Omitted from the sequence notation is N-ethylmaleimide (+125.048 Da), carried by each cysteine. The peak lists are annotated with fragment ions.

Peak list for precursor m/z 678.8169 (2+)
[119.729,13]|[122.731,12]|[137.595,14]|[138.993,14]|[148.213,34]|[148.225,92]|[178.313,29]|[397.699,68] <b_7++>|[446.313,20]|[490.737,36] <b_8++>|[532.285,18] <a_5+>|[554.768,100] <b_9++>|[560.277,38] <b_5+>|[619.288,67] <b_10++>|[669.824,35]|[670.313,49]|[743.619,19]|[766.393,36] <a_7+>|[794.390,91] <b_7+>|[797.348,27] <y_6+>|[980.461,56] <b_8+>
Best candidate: RNTSTPHWQET
How sure: 99%
Modifications: none
Elemental formula: C57H85N19O20
Cleavages seen: 5 of 10
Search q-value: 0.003
Measured neutral mass: 1355.619 Da
Specificity: one end was not made by the enzyme

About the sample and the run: Organisms in this study: Yarrowia lipolytica and Rhodotorula toruloides. Conditions of this sample: strain: IFO0880; material: cells; method: label-free data-dependent acquisition, Orbitrap Fusion Lumos. enzyme=trypsin. Fragmentation was carried out by HCD.